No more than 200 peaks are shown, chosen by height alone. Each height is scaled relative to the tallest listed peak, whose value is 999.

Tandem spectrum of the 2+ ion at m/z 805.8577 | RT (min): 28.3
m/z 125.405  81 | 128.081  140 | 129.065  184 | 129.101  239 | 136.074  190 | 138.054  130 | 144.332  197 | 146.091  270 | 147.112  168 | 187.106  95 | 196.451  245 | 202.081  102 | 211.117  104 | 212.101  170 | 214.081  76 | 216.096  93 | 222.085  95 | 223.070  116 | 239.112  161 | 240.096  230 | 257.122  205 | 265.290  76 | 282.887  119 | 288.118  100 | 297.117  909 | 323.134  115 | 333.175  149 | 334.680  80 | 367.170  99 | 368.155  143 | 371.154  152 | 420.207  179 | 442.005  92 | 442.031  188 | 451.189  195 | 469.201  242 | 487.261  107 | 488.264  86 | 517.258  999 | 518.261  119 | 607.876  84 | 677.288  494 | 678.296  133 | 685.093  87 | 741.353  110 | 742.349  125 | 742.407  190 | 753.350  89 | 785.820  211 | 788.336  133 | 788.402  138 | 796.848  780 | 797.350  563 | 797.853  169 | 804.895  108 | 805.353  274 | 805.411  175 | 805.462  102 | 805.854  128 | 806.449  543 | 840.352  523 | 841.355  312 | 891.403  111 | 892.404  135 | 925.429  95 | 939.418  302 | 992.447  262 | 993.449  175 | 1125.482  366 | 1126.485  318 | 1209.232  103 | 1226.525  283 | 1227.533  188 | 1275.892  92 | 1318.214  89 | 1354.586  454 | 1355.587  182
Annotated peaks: 147.112 y1, 333.175 y3, 420.207 y4, 517.258 y5, 677.288 y6, 840.352 y7, 939.418 y8, 1125.482 y10, 1226.525 y11, 1354.586 y13, 257.122 b2, 129.101 y1-H2O, 239.112 b2-H2O, 240.096 b2-NH3, 297.117 b3-NH3, 367.170 b4-H2O, 368.155 b4-NH3, 469.201 b5-NH3, 753.350 b8-H2O, 796.848 parent-H2O 2+, 805.854 parent 2+, 129.065 internal GA, 288.118 internal TGE, 371.154 internal PSGE, 136.074 imm. Y, 518.261 y5 isotope, 678.296 y6 isotope, 797.350 parent-H2O 2+ isotope, 797.853 parent-H2O 2+ 2nd isotope, 841.355 y7 isotope, 1126.485 y10 isotope, 1227.533 y11 isotope, 1355.587 y13 isotope
Rank 1: QQGATGEVYC[Carbamidomethyl]PSGEK
Probability: 99%
Also possible: none
Mods: carbamidomethylation on C10
Theoretical neutral mass: 1609.7042 Da
Explained intensity: 61%
Bonds covered: 10 of 14
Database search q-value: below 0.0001
Protein: Interferon regulatory factor 2 binding protein 2 (IRF2BP2, A0A671VI52)
Location: 470-484
Species: Sparus aurata
Observed mass: 1609.701 Da
Residues the ladder does not order: G3-A4, G6-E7, G13-E14

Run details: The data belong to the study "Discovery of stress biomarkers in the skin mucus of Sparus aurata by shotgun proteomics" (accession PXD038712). Taxonomy: Sparus aurata. The sample: material: skin mucus; treatment: hypoxia. Protease: trypsin. Spectrometer: Q Exactive.